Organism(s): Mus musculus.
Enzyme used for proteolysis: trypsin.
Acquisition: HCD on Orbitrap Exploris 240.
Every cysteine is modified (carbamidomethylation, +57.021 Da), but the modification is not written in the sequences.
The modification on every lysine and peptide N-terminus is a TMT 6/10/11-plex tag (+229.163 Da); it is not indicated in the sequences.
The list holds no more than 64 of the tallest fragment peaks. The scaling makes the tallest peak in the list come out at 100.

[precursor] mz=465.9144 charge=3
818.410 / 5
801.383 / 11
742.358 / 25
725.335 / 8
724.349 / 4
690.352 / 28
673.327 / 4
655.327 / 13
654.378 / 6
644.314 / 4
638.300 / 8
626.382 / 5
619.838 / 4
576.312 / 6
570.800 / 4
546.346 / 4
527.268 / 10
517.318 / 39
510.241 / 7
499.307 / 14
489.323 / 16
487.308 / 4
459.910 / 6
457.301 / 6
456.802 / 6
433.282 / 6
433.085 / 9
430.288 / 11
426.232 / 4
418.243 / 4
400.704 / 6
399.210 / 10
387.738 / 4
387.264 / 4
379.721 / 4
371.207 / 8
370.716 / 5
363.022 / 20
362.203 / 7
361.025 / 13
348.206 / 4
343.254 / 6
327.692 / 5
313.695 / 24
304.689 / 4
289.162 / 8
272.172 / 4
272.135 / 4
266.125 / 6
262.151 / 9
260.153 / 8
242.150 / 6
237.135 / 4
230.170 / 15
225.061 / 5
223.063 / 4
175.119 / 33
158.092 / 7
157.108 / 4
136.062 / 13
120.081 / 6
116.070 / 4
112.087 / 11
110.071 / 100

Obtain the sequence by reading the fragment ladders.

A neutral mass of 1394.721 Da follows from the precursor at m/z 465.9144 with charge 3+.

y ladder, starting at 19.018 for water plus a proton, read from the C-terminus:
y1 175.119: +156.101 = R
y2 262.151: +87.032 = S
y3 399.210: +137.059 = H
y4 527.268: +128.058 = Q
y5 655.327: +128.059 = Q
y6 742.358: +87.031 = S
Spacing between the final y ion and MH+: 653.37 = an unassigned stretch

Starting from a proton (1.007), the b series reads from the N-terminus:
b1 343.254: +342.247 = L/I with the terminal +229.16
b2 430.288: +87.034 = S
b3 517.318: +87.030 = S
b4 654.378: +137.060 = H

The peptide in the match is ISSHSQQHSR, at 1394.722 Da by calculation. Caveat: nothing in these steps tells L from I.

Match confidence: confident
Fragment annotation:
175.119 y(1)
262.151 y(2)
399.210 y(3)
527.268 y(4)
655.327 y(5)
742.358 y(6)
343.254 b(1)
430.288 b(2)
517.318 b(3)
654.378 b(4)
327.692 b(4)^2
371.207 b(5)^2
157.108 y(1)-H2O
158.092 y(1)-NH3
510.241 y(4)-NH3
638.300 y(5)-NH3
724.349 y(6)-H2O
725.335 y(6)-NH3
499.307 b(3)-H2O
362.203 b(5)-H2O^2
426.232 b(6)-H2O^2
489.323 a(3)
626.382 a(4)
459.910 p-H2O^3
266.125 int QH
110.071 imm H
112.087 imm R-NH3
230.170 tag ion